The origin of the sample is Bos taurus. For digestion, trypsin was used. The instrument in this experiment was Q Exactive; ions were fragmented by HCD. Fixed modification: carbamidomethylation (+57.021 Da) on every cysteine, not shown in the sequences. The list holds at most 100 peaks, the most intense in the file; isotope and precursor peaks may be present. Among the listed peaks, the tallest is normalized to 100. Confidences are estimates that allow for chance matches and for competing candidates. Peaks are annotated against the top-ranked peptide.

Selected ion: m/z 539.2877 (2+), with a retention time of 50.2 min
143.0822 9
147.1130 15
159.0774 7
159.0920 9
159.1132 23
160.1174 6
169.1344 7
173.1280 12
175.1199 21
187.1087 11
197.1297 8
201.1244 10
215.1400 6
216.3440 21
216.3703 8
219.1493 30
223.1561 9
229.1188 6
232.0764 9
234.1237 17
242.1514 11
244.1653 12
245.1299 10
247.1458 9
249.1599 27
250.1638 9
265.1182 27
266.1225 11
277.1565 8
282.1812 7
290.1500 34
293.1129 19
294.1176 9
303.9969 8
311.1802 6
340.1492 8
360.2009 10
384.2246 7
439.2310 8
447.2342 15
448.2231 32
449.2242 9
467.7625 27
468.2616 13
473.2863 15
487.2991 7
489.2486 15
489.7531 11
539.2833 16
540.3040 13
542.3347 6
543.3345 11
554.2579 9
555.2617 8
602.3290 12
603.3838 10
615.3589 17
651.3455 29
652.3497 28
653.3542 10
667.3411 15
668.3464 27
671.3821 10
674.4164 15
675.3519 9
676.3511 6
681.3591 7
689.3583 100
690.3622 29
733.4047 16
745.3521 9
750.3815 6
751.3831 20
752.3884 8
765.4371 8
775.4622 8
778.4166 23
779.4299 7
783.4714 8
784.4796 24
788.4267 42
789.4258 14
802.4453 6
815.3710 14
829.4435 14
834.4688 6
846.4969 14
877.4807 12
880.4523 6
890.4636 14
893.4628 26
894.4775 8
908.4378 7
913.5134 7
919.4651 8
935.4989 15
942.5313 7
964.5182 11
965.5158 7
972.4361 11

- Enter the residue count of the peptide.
  A total of 10 residues.

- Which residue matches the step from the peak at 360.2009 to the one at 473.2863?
  Delta = 113.0854; match: leucine or isoleucine (L/I) (residue mass 113.0841).

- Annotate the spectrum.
  y1 +R 175.1199; y3 +GQ 360.2009; y4 +L 473.2863; y5 +E 602.3290; y6 +S 689.3583; y7 +V 788.4267; y8 +F 935.4989; b2 +AA 143.0822; b3 +F 290.1500; y6+i 690.3622; y7+i 789.4258

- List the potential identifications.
  - AAFVSELGQR [99%]

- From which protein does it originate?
  Integrin alpha-3 (ITGA3, F1MMS9), residues 628 to 637.

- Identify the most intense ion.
  m/z 689.3583 is y6: the last 6 residues (SELGQR), charge 1+.

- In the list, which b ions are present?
  b2 and b3.

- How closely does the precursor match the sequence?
  Calculated m/z 539.2880 implies an error of -0.6 ppm.